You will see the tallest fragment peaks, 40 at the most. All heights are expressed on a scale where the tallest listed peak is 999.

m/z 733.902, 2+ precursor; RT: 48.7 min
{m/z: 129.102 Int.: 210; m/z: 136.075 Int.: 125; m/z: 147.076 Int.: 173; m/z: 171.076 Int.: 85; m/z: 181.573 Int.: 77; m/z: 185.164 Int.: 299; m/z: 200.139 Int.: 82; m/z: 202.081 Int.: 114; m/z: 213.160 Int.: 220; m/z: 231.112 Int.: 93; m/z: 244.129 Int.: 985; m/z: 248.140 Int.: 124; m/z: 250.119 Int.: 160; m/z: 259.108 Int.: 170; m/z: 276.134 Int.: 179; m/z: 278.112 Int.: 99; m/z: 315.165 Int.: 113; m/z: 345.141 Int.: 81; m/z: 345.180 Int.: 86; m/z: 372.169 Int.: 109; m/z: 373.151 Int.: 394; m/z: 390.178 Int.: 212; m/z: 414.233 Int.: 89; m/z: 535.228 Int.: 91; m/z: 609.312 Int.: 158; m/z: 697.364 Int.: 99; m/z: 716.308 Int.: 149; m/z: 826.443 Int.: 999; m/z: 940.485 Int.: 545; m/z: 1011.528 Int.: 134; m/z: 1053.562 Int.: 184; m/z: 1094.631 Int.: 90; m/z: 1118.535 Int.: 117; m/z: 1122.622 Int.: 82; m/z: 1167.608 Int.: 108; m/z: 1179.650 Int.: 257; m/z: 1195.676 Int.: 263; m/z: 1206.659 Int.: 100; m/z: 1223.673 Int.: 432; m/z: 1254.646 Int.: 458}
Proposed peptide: LVSNLNPERVTPQ
Confidence: 99%
Next best: none found
PTMs: none; From protein: Polypyrimidine tract-binding protein 1 (PTBP1, P26599); Residues: 366-378; Species: Homo sapiens; Precursor neutral mass: 1465.789 Da; Termini: one end was not made by the enzyme; Residues whose order the peaks leave open: L1-V2, P7-V10
What each peak is:
* 147.076 = y1
* 185.164 = a2
* 202.081 = int SN
* 213.160 = b2
* 244.129 = y2
* 315.165 = int SNL
* 345.180 = y3
* 414.233 = b4
* 826.443 = y7
* 940.485 = y8
* 1053.562 = y9
* 1094.631 = a10
* 1122.622 = b10
* 1167.608 = y10
* 1195.676 = a11
* 1206.659 = b11-NH3
* 1223.673 = b11
* 1254.646 = y11

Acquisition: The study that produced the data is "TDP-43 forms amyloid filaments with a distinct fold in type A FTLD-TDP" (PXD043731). The sample was obtained from Homo sapiens. Enzyme used for proteolysis: chymotrypsin. Tandem mass spectra were obtained on Orbitrap Eclipse by means of HCD fragmentation.